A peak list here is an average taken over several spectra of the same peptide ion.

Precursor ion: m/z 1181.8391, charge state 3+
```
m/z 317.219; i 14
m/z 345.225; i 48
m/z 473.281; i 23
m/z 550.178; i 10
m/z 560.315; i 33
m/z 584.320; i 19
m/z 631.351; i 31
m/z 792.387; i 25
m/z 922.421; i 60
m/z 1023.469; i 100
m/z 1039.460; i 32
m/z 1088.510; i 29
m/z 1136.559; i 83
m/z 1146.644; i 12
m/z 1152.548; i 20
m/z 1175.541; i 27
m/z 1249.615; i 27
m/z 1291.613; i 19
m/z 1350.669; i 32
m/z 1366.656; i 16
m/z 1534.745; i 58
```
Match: GSM[Oxidation]EEWQAMGVMNYEM[Oxidation]ESATLLTMC[Carbamidomethyl]ASQGLR [very weak]; alternatively GSM[Oxidation]EEWQAM[Oxidation]GVMNYEMESATLLTMC[Carbamidomethyl]ASQGLR [very weak]; alternatively GSM[Oxidation]EEWQAMGVM[Oxidation]NYEMESATLLTMC[Carbamidomethyl]ASQGLR [very weak]
Protein: Uridine phosphorylase (udp, P12758)
Position in protein: 182-212
Peaks accounted for, assuming the first: y3 = 345.225 | y4 = 473.281 | b5 = 550.178 | y5 = 560.315 | y6 = 631.351 | y8 = 922.421 | y9 = 1023.469 | y10 = 1136.559 | y11 = 1249.615 | y12 = 1350.669

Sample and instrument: Biological source: Escherichia coli. Fragmentation technique: HCD.